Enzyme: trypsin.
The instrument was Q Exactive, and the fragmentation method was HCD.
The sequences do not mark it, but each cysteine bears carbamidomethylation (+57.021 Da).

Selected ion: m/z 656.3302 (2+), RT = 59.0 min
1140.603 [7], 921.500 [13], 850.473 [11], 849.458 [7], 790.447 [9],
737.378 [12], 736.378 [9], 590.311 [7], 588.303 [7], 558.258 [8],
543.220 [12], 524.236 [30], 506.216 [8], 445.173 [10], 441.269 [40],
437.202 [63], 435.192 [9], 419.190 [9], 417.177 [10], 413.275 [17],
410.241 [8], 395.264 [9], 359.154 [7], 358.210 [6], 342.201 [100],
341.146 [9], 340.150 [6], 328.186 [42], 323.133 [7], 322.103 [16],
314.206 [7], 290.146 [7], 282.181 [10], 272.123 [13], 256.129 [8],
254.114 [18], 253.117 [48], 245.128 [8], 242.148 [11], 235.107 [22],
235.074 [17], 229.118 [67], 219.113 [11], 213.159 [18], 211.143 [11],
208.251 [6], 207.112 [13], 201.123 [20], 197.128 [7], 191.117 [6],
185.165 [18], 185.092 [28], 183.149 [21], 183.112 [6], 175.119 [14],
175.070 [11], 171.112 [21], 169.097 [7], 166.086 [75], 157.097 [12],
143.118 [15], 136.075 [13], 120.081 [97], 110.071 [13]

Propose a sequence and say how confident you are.
IDLVLSM(+15.99)SPSSF
Chance of being right: 0.99
Alternatives: nothing close

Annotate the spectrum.
immonium F (120.081), internal-SP-CO (157.097), y1 (166.086), internal-SS (175.070), internal-SP (185.092), internal-LV-CO (185.165), a2 (201.123), internal-LV (213.159), b2 (229.118), internal-SM(+15.99) (235.074), y2-H2O (235.107), y2 (253.117), internal-SPS-H2O (254.114), internal-SPS (272.123), a3 (314.206), internal-DLV (328.186), y3 (340.150), b3 (342.201), internal-SPSS (359.154), a4 (413.275), y4-H2O (419.190), internal-LSM(+15.99)S (435.192), y4 (437.202), b4 (441.269), y5 (524.236)

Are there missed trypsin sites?
None present.

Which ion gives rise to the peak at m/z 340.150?
The ion y3 accounts for m/z 340.150: the last 3 residues (SSF), charge 1+.